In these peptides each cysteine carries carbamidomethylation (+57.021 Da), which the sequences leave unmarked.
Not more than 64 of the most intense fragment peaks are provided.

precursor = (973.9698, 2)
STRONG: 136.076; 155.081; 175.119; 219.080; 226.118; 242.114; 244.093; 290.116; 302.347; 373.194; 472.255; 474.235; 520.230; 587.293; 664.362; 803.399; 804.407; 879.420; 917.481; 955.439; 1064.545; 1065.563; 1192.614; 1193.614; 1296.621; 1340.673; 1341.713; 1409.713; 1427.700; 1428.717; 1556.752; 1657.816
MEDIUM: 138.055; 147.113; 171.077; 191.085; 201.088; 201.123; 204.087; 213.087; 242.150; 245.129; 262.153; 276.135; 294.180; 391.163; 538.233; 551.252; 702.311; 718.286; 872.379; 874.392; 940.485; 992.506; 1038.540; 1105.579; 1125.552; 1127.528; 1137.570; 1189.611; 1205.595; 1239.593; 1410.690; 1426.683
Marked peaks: 147.113 [y(1)], 294.180 [y(2)], 664.362 [y(5)], 1038.540 [y(8)], 1125.552 [y(9)], 1239.593 [y(10)], 1296.621 [y(11)], 1409.713 [y(12)], 1556.752 [y(13)], 1657.816 [y(14)], 219.080 [b(2)], 290.116 [b(3)], 391.163 [b(4)], 538.233 [b(5)], 155.081 [b(2)-CH4SO], 226.118 [b(3)-CH4SO], 474.235 [b(5)-CH4SO], 520.230 [b(5)-H2O], 191.085 [a(2)]
Match: M[Oxidation]AATFIGNSTCIQELFK (prob. 99%)
Modified residues: oxidation on M1
Chemical formula: C85H135N21O27S2
Cleavages seen: 11 of 16
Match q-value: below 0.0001
Protein match: Tubulin beta chain (QR46_4886, A0A132NM57)
Location: 363-379
Precursor neutral mass: 1945.925 Da

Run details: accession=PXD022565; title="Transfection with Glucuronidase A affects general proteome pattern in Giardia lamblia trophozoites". The sample was taken from Giardia duodenalis assemblage B. Experimental condition: strain: WBC6; material: trophozoites; genotype: wild type (untransfected); medium: modified TYI-S-33. Proteolysis was carried out with trypsin. Fragmentation: HCD; instrument: Q Exactive HF.